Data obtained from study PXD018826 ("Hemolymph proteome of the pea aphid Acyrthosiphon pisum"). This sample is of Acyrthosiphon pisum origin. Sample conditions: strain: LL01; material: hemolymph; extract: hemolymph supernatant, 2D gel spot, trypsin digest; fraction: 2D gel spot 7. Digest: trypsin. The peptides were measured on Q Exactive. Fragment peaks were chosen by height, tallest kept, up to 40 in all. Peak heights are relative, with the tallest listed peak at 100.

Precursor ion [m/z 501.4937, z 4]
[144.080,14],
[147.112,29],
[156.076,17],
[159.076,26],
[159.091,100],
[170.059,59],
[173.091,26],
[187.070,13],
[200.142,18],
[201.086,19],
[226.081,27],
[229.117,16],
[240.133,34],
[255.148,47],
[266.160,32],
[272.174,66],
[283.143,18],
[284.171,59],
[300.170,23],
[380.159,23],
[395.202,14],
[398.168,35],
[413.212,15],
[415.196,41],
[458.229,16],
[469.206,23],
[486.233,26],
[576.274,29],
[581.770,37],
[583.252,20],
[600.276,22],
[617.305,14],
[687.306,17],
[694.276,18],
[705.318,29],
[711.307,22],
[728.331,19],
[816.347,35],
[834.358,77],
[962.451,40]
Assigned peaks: y1+ = 147.112 | internal DA-CO = 159.076 | imm(W) = 159.091 | internal AE-CO = 173.091 | internal DA = 187.070 | internal AE = 201.086 | internal LD = 229.117 | y2-H2O+ = 266.160 | a2+ = 272.174 | y2+ = 284.171 | b2+ = 300.170 | y3-H2O+ = 395.202 | y3+ = 413.212 | b3+ = 415.196 | b4+ = 486.233 | y4+ = 576.274 | y9++ = 581.770 | b5-NH3+ = 583.252 | b5+ = 600.276 | y5-H2O+ = 687.306 | y5+ = 705.318 | b6-NH3+ = 711.307 | b6+ = 728.331 | y6-H2O+ = 816.347 | y6+ = 834.358 | y7+ = 962.451
Top hit: WLDANQLAEKEEYEHK [almost certain, 99%]
PTMs: none; Monoisotopic mass: 2001.9432 Da; Share of listed intensity explained: 70%; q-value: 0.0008; Order taken from the database: W1-L2, A8-E9